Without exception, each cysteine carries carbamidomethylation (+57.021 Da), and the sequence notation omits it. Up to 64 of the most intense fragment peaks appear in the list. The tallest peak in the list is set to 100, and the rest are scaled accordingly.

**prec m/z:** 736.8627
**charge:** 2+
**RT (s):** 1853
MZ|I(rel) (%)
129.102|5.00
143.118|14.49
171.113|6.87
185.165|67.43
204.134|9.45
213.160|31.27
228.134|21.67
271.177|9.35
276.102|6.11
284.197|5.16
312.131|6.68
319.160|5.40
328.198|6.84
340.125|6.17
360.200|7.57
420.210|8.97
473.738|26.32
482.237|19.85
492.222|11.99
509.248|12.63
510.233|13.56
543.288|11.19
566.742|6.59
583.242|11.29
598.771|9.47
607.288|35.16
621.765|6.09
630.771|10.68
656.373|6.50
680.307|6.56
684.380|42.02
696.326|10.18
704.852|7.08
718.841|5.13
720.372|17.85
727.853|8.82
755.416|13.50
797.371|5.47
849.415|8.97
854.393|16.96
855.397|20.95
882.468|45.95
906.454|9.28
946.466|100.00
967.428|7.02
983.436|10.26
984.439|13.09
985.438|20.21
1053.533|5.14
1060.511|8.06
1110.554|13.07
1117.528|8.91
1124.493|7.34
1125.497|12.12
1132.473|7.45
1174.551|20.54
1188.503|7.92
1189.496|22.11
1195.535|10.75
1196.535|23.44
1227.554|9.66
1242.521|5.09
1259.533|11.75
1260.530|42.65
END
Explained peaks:
m/z 129.102: y1-H2O
m/z 143.118: a2
m/z 171.113: b2
m/z 228.134: b3
m/z 271.177: y3-H2O
m/z 473.738: y9 2+
m/z 509.248: b7-H2O
m/z 510.233: b7-NH3
m/z 543.288: y6-CH4SO
m/z 607.288: y6
m/z 656.373: y7-CH4SO
m/z 720.372: y7
m/z 727.853: precursor-H2O 2+
m/z 849.415: y8
m/z 882.468: y9-CH4SO
m/z 946.466: y9
m/z 1053.533: y11-CH4SO
m/z 1060.511: y10
m/z 1110.554: y12-CH4SO
m/z 1117.528: y11
m/z 1174.551: y12
What it could be:
1) GLGAGGNPEIGM(+15.99)NAAK (confident)
Chemical formula: C60H101N19O22S
Monoisotopic mass: 1471.7089 Da
Precursor mass error: +1.3 ppm
Share of listed intensity explained: 41%
Bond coverage: 9 of 15
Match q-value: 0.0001
Protein: Cell division protein FtsZ 2-1 (KIW84_031335, A0A9D4XV18)
Species: Pisum sativum
Precursor neutral mass: 1471.711 Da

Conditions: Organism(s): Lathyrus oleraceus. Conditions of this sample: material: chloroplast membrane fraction; extract: sucrose gradient membrane fraction, in-gel tryptic digest. Digestion was done with trypsin. Data were collected on Orbitrap Eclipse.